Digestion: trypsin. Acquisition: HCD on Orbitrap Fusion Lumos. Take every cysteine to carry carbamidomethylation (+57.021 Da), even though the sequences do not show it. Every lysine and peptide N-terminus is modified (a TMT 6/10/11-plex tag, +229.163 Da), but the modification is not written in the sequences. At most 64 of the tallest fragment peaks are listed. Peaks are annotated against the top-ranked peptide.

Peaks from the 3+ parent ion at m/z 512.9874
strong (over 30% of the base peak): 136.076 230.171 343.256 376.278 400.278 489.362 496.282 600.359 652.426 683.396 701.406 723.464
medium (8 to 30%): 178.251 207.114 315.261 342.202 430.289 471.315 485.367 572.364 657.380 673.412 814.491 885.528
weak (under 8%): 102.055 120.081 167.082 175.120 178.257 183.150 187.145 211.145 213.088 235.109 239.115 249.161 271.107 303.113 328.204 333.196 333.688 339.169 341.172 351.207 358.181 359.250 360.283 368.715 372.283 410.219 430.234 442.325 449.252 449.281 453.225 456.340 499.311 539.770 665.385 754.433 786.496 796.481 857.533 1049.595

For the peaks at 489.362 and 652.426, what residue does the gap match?
The residue matching the gap of 163.064 is tyrosine (Y), residue mass 163.063.

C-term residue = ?
K, lysine.

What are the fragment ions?
376.28 [y1], 489.36 [y2], 652.43 [y3], 723.46 [y4], 343.26 [b1], 471.32 [b2], 600.36 [b3], 701.41 [b4], 814.49 [b5], 885.53 [b6], 359.25 [y1-NH3], 683.40 [b4-H2O], 796.48 [b5-H2O], 315.26 [a1], 572.36 [a3], 673.41 [a4], 786.50 [a5], 857.53 [a6], 207.11 [internal AY-CO], 235.11 [internal AY], 102.06 [immonium E], 136.08 [immonium Y], 230.17 [whole tag]

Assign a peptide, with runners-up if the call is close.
{"IQETIAYLK": 0.99}

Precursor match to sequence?
Computed m/z 512.9849, giving +4.9 ppm error.

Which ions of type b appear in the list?
b1, b2, b3, b4, b5 and b6.